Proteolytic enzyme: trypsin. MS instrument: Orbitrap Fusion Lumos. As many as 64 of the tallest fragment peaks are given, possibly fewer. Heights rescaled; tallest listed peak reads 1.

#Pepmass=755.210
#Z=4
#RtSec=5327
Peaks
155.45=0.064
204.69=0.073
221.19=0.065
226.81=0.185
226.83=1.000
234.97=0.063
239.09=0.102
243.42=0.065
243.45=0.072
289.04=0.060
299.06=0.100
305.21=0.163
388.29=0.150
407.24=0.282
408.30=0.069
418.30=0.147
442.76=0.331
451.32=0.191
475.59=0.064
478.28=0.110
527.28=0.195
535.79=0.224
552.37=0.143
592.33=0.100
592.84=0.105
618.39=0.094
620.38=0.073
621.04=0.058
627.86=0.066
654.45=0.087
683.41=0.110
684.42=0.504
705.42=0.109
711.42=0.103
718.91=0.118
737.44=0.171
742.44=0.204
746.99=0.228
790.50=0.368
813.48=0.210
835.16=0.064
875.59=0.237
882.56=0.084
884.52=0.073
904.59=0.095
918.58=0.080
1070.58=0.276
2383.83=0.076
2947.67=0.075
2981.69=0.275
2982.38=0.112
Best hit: [+304.2071]-LLD[-18.0106]NAAADLAAISGQK[+304.2071]PLITK[+304.2071] (highly likely, 85%)
Modified residues: a TMTpro tag on the N-terminus, dehydration on D3, a TMTpro tag on K16 and a TMTpro tag on K21
Molecular formula: C118[13C]21H236N28[15N]6O38
Calculated mass: 3016.8106 Da
Backbone bonds with an ion: 12 of 20
Observed mass: 3016.811 Da
Stretches of unproven order: L2-N4, A7-D8, L9-A10, A11-I12, G14-Q15, P17-I19
Peak identities: {"y9++": 790.50, "b8": 1070.58, "y5": 875.59, "y8++": 746.99, "b5": 813.48, "b4": 742.44, "y1": 451.32, "tag ion": 305.21, "b1": 418.30, "y2": 552.37, "int(SGQK[+304.2071])": 705.42, "int(GQK[+304.2071])": 618.39, "y6++": 654.45, "y11++": 882.56, "b6": 884.52}